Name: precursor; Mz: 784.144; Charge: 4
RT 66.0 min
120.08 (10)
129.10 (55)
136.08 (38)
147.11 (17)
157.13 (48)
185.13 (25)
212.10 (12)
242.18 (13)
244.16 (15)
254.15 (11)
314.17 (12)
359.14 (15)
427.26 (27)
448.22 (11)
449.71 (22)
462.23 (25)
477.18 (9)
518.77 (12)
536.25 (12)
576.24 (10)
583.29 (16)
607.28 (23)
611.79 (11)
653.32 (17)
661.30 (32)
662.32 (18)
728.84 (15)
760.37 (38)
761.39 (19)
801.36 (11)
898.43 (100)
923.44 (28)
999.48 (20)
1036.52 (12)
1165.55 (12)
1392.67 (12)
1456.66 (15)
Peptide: ALSDHHVYLEGTLLKPNM[Oxidation]VTPGHAC[Carbamidomethyl]TQK
Probability correct: 0.99
Mods: oxidation on M18 and carbamidomethylation on C25
Explained intensity: 89%
Cleavages seen: 15 of 27
Precursor neutral mass: 3132.547 Da
Stretches of unproven order: A1-L2, S3-H6, L13-K15, P16-V19, G22-H23, C25-Q27
Peak annotations:
- y1-H2O, 129.10
- imm(Y), 136.08
- y1, 147.11
- a2, 157.13
- b2, 185.13
- int. PN, 212.10
- int. LK, 242.18
- a3, 244.16
- b3-H2O, 254.15
- int. PNM[Oxidation], 359.14
- y8^2, 449.71
- b8^2, 462.23
- int. SDHH, 477.18
- b9^2, 518.77
- y4, 536.25
- b10^2, 583.29
- y5, 607.28
- b11^2, 611.79
- b12-H2O^2, 653.32
- b6, 661.30
- b12^2, 662.32
- y13^2, 728.84
- b7, 760.37
- y7, 801.36
- y8, 898.43
- b8, 923.44
- y9, 999.48
- b9, 1036.52
- b10, 1165.55
- y13-CH4SO, 1392.67
- y13, 1456.66

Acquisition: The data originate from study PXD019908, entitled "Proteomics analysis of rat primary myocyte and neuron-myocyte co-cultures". The sample analysed here came from Rattus norvegicus. The enzyme used for digestion was trypsin. Instrument = Q Exactive.